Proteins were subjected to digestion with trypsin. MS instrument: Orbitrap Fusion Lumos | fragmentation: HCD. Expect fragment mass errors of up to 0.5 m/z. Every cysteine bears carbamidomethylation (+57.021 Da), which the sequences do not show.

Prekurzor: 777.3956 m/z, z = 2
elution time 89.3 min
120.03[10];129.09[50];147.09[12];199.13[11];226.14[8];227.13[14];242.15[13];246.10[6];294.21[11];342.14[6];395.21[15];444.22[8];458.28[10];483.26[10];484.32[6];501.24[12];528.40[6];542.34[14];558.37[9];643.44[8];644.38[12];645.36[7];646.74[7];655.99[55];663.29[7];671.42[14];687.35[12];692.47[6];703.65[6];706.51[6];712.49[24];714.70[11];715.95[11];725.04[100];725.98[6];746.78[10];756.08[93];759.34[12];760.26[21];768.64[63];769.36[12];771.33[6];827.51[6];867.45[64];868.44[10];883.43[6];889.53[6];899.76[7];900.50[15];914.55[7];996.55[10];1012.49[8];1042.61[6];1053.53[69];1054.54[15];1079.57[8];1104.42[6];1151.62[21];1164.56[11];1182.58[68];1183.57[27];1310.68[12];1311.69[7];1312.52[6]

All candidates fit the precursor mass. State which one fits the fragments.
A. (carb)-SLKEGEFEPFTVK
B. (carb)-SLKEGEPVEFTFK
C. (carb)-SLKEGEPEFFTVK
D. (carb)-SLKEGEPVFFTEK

The answer is B.

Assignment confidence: 0.85
Assigned peaks: 147.09 y1; 294.21 y2; 395.21 y3; 542.34 y4; 671.42 y5; 867.45 y7; 996.55 y8; 1053.53 y9; 1182.58 y10; 1310.68 y11; 655.99 y11^2; 712.49 y12^2; 501.24 b4; 558.37 b5; 687.35 b6; 883.43 b8; 1012.49 b9; 129.09 y1-H2O; 1164.56 y10-H2O; 226.14 b2-H2O; 227.13 b2-NH3; 483.26 b4-H2O; 768.64 parent-H2O^2; 769.36 parent-NH3^2; 120.03 Imm-F; 868.44 y7 iso1; 1054.54 y9 iso1; 1183.57 y10 iso1; 1311.69 y11 iso1